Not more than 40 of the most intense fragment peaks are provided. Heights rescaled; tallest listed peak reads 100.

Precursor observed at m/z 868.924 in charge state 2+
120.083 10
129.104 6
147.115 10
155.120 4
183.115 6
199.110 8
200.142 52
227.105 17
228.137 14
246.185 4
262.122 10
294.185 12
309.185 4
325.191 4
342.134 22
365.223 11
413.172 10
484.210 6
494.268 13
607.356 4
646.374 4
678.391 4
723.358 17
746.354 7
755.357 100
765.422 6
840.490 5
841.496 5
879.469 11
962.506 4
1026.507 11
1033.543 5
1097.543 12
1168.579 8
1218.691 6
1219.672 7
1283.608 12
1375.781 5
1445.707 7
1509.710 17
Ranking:
#1 NLPEDAAM[Oxidation]NSAIEAFK	almost certain, 99%
PTMs: oxidation on M8
Explained intensity: 88%
Cleavages seen: 14 of 15
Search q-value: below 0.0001
Precursor neutral mass: 1735.833 Da
Order not fixed by the main ion series: N1-L2
Fragment annotation:
* 120.083 = imm. F
* 129.104 = y1-H2O
* 147.115 = y1
* 199.110 = internal-PE-CO
* 200.142 = a2
* 227.105 = internal-PE
* 228.137 = b2
* 294.185 = y2
* 325.191 = b3
* 342.134 = internal-PED
* 365.223 = y3
* 413.172 = internal-PEDA
* 484.210 = internal-PEDAA
* 494.268 = y4
* 607.356 = y5
* 678.391 = y6
* 723.358 = y14-CH4SO 2+
* 746.354 = y14-H2O 2+
* 755.357 = y14 2+
* 765.422 = y7
* 879.469 = y8
* 962.506 = y9-CH4SO
* 1026.507 = y9
* 1033.543 = y10-CH4SO
* 1097.543 = y10
* 1168.579 = y11
* 1283.608 = y12
* 1445.707 = y14-CH4SO
* 1509.710 = y14

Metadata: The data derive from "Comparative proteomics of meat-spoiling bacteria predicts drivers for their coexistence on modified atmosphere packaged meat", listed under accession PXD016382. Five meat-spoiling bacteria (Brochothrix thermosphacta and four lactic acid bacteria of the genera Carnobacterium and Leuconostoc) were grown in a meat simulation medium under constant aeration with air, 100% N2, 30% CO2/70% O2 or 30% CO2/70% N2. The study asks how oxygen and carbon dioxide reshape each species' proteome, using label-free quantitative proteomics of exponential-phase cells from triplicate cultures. Cells lysed in 8 M urea by bead beating, reduced (DTT), alkylated (chloroacetamide), trypsin digested, desalted; nanoLC C18 50 min gradient on Q Exactive HF-X, DDA, HCD, positive mode, label-free quantification. Sample details: material: bacterial cells; medium: meat simulation medium; time: exponential growth phase. The digesting enzyme was trypsin. The peptide ions were fragmented by HCD; the mass spectrometer was Q Exactive HF-X.